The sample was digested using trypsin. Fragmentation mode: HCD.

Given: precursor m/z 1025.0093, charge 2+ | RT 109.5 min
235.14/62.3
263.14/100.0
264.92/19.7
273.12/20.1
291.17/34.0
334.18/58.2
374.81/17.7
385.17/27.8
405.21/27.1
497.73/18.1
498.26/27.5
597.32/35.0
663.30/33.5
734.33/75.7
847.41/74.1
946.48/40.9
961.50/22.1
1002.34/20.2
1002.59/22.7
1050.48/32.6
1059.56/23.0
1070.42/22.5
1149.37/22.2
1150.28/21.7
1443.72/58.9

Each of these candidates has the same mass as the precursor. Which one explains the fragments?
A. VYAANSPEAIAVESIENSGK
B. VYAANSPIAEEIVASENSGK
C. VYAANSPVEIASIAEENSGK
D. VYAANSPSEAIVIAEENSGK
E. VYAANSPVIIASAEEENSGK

Select D (VYAANSPSEAIVIAEENSGK). Matched b and y ions: 5 for A, 5 for B, 8 for C, 10 for D and 6 for E.

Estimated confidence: very strong, 99%
Fragment ions:
mz,ion
291.17,y3
663.30,y6
734.33,y7
847.41,y8
946.48,y9
1059.56,y10
1443.72,y14
263.14,b2
334.18,b3
405.21,b4
235.14,a2
385.17,int. PSEA
498.26,int. PSEAI
597.32,int. PSEAIV